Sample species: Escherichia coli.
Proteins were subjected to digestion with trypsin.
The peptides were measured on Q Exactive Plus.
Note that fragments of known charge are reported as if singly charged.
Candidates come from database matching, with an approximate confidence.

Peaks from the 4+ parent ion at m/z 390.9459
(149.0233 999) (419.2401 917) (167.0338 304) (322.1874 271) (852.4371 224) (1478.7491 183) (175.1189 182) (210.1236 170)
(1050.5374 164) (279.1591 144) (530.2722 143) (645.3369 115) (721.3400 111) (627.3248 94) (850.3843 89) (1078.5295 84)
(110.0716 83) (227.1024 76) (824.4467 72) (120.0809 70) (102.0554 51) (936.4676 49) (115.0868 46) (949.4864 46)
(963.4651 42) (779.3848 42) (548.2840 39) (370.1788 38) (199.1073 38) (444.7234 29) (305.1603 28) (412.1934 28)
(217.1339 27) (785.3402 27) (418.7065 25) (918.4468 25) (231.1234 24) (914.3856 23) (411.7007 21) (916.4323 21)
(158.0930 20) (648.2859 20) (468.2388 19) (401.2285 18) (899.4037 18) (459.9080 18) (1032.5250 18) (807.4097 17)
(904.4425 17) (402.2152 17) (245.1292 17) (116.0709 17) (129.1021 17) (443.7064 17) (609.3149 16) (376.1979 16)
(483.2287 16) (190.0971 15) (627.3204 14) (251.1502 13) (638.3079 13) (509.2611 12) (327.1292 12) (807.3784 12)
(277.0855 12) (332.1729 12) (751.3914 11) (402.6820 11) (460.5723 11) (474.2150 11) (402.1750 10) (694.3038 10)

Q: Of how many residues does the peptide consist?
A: 12 amino acid residues.

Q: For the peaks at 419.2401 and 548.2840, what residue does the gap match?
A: gap=129.0439; residue=glutamate (E); residue mass=129.0426

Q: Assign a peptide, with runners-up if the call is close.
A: M[Oxidation]ENFKHLPEPFR
Confidence in the match: 0.99

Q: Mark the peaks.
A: [(419.2401, "y3"), (322.1874, "y2"), (852.4371, "b7-CH4SO"), (175.1189, "y1"), (210.1236, "y3²⁺"), (530.2722, "y4-H2O"), (645.3369, "y5"), (627.3248, "y5-H2O"), (1078.5295, "b9-CH4SO"), (110.0716, "imm H"), (120.0809, "imm F"), (102.0554, "imm E"), (949.4864, "b8-CH4SO"), (548.2840, "y4"), (305.1603, "y2-NH3"), (785.3402, "b6-H2O"), (916.4323, "b7"), (158.0930, "y1-NH3"), (648.2859, "b5-H2O"), (401.2285, "y3-H2O"), (899.4037, "b7-NH3"), (402.2152, "y3-NH3"), (327.1292, "b3-CH4SO"), (277.0855, "b2"), (402.1750, "b6²⁺")]